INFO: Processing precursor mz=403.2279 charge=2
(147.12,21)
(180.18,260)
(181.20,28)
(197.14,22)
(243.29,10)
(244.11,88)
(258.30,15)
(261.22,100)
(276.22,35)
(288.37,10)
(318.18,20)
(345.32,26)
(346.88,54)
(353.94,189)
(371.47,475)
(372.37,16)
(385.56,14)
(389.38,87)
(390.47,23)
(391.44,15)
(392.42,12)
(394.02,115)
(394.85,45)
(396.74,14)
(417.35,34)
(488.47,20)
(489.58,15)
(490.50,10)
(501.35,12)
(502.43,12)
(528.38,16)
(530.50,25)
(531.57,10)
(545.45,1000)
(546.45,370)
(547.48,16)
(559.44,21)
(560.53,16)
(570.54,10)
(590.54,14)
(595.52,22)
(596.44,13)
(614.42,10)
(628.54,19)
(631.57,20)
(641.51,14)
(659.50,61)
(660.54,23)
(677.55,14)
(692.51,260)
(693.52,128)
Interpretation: LM[+15.9949]GVLEK, 0.99
PTMs: oxidation on M2
Formula: C35H64N8O11S
Monoisotopic mass: 804.4415 Da
Precursor mass error: -0.3 ppm
Backbone bonds with an ion: 6 of 6
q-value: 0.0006
Annotated peaks:
ion	m/z
y1	147.12
b2	261.22
y2	276.22
b3	318.18
y6++	346.88
y3	389.38
y3 M+1	390.47
b4	417.35
b5	530.50
b5 M+1	531.57
y5	545.45
y5 M+1	546.45
b6	659.50
b6 M+1	660.54
y6	692.51
y6 M+1	693.52

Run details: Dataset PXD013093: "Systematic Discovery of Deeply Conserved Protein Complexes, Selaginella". The sample was sourced from Selaginella moellendorffii. Co-fractionation mass spectrometry of a native protein extract from the spike moss Selaginella moellendorffii to discover conserved protein complexes. One extract from green tissue was separated by size exclusion chromatography and by a triple-column ion exchange series, and each fraction was analysed by LC-MS/MS. Experimental condition: run type: fraction series; material: green tissue; extract: native protein extract, size exclusion chromatography; fraction: SEC fraction 23. Digestion protease: trypsin. Source instrument: Orbitrap Fusion Lumos. MS2 resolution: low (0.5 m/z tolerance).